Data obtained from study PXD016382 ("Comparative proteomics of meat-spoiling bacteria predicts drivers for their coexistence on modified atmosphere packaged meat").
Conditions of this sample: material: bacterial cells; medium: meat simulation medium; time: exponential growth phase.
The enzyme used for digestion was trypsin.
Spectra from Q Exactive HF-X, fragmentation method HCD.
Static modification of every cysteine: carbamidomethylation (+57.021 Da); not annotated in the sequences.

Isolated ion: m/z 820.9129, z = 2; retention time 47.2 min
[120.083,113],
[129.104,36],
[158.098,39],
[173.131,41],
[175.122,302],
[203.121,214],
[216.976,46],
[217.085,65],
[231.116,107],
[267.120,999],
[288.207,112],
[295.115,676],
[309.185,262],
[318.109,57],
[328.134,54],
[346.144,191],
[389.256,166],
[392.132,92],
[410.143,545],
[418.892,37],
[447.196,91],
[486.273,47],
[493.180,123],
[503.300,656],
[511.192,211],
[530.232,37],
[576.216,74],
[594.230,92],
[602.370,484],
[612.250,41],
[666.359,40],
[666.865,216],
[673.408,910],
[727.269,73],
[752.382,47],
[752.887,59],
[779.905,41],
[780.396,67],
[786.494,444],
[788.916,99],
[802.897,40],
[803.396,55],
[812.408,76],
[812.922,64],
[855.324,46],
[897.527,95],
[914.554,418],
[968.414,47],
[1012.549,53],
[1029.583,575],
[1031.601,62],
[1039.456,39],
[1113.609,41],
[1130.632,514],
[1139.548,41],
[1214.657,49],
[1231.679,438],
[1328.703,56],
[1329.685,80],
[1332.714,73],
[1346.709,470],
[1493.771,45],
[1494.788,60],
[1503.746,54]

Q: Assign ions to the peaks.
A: 175.12 y1 +R | 288.21 y2 +I | 389.26 y3 +T | 503.30 y4 +N | 602.37 y5 +V | 673.41 y6 +A | 786.49 y7 +L | 914.55 y8 +Q | 1029.58 y9 +D | 1130.63 y10 +T | 1231.68 y11 +T | 1346.71 y12 +D | 1493.77 y13 +F | 295.12 b2 +M[Oxidation]F | 410.14 b3 +D | 511.19 b4 +T | 727.27 b6 +TD | 855.32 b7 +Q | 968.41 b8 +L | 1039.46 b9 +A | 486.27 y4-NH3 | 897.53 y8-NH3 | 1012.55 y9-NH3 | 1113.61 y10-NH3 | 1214.66 y11-NH3 | 1328.70 y12-H2O | 1329.69 y12-NH3 | 231.12 b2-CH4SO | 346.14 b3-CH4SO | 392.13 b3-H2O | 447.20 b4-CH4SO | 493.18 b4-H2O | 594.23 b5-H2O | 267.12 a2 | 788.92 prec-CH4SO²⁺ | 217.09 int(DT) | 120.08 imm. F

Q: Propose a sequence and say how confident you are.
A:
1) M[Oxidation]FDTTDQLAVNTIR (prob. 99%)

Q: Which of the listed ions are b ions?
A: b2, b3, b4, b6, b7, b8 and b9.

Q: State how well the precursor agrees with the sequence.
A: The mass error is +14.4 ppm, as the calculated m/z is 820.9011.

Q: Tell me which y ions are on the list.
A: y1, y2, y3, y4, y5, y6, y7, y8, y9, y10, y11, y12 and y13.